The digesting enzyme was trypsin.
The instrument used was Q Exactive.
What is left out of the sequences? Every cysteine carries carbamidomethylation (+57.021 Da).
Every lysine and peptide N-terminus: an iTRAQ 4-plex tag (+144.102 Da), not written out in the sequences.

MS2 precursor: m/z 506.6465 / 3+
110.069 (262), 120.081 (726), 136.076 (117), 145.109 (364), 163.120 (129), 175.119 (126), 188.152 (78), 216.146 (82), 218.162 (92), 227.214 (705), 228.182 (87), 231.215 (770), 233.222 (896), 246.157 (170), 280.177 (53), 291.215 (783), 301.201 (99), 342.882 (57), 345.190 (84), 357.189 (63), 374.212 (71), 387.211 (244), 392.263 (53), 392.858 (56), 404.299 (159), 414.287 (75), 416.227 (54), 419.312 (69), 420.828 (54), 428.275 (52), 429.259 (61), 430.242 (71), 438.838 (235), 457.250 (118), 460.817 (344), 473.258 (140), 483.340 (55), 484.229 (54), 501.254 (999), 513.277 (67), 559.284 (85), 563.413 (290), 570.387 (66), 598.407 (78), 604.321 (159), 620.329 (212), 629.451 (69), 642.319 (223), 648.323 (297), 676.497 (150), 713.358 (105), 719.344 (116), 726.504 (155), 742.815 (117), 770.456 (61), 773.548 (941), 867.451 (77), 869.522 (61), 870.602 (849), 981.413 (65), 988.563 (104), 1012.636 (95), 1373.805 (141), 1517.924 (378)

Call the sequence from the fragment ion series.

The precursor at m/z 506.6465, charge 3+, has a neutral mass of 1516.918 Da.

With water plus a proton (19.018) as the starting point, the y ladder from the C-terminus reads:
y1 291.215: +272.197 = K(+144.10)
y2 563.413: +272.198 = K(+144.10)
y3 676.497: +113.084 = L/I
y4 773.548: +97.051 = P
y5 870.602: +97.054 = P
Step from the last y ion to MH+: 647.32 = residues not identified by this step

From a start of one proton (1.007), the b ions read from the N-terminal end:
b1 216.146: +215.139 = A with the terminal +144.10
b3 387.211: +171.065 = a gap (could be G + N, in either order)
b4 501.254: +114.043 = N
b5 648.323: +147.069 = F

Sequence with mass gaps: A[gap 171.065]NFPPLKK. L stands for leucine or isoleucine, which have the same mass.

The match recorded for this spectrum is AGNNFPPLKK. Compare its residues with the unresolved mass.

GN weighs 171.064, for the gap of 171.065.
Total: 1516.909 Da calculated, 1516.918 Da from the precursor.

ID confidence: strong, 90%
Peak assignments:
291.215  y1
563.413  y2
676.497  y3
773.548  y4
870.602  y5
216.146  b1
387.211  b3
501.254  b4
648.323  b5
484.229  b4-17
188.152  a1
473.258  a4
620.329  a5
1517.924  parent
483.340  int. PLK
120.081  imm(F)
145.109  whole tag